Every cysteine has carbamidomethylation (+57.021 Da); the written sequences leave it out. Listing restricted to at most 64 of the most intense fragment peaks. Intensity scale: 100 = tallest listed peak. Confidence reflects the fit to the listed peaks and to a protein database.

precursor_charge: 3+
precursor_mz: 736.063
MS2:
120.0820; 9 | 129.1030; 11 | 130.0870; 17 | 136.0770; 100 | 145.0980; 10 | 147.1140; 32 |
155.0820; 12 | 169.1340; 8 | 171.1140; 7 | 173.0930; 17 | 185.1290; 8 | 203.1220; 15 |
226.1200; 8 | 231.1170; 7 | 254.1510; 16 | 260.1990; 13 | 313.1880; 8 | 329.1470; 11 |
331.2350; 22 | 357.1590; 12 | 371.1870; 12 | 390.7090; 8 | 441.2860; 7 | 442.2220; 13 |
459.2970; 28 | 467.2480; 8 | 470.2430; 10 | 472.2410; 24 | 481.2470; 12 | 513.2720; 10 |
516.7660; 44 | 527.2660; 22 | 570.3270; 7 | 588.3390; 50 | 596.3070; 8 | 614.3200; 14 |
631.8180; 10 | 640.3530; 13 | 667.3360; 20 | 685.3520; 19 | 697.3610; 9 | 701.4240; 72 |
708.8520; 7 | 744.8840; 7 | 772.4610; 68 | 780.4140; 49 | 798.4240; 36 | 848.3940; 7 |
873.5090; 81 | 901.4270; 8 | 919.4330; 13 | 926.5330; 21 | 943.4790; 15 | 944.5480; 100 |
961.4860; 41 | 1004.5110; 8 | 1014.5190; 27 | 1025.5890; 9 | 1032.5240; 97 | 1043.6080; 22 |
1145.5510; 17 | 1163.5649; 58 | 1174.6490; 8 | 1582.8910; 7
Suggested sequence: LPCVGLGTYAMVATAIEQAIK, 0.90 / PLCVGLGTYAMVATAIEQAIK, 0.05
The peaks leave doubt about the order of one residue pair.
Mods: only the fixed ones
Calculated mass: 2205.1537 Da
Intensity explained: 78%
Order taken from the database: L1-V4, G7-T8
Matched peaks for the leading candidate:
129.1030 → y1-H2O
130.0870 → y1-NH3
136.0770 → imm Y
145.0980 → int. AT-CO
147.1140 → y1
155.0820 → int. AT-H2O
171.1140 → int. GL
173.0930 → int. AT
185.1290 → int. AI
203.1220 → int. MV-CO
231.1170 → int. MV
260.1990 → y2
313.1880 → int. QAI
329.1470 → int. EQA
331.2350 → y3
357.1590 → int. PCV
441.2860 → y4-H2O
459.2970 → y4
470.2430 → b4
527.2660 → b5
570.3270 → y5-H2O
588.3390 → y5
640.3530 → b6
701.4240 → y6
772.4610 → y7
780.4140 → b8-H2O
798.4240 → b8
873.5090 → y8
926.5330 → y9-H2O
943.4790 → b9-H2O
944.5480 → y9
961.4860 → b9
1014.5190 → b10-H2O
1032.5240 → b10
1043.6080 → y10
1145.5510 → b11-H2O
1163.5649 → b11
1174.6490 → y11

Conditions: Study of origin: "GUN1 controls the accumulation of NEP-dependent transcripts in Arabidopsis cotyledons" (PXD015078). This one is from Arabidopsis thaliana. Soluble proteins from ground 6 DAS seedlings in HEPES buffer, short SDS-PAGE, in-gel trypsin digestion; nanoLC on a 40 cm C18 column, 60 min gradient, Q Exactive HF DDA (top 30). Recorded for this sample: strain: Col-0; genotype: wild type; material: seedlings (cotyledons); treatment: lincomycin; time: 6 days after sowing; extract: soluble protein fraction. Protein cleavage by trypsin.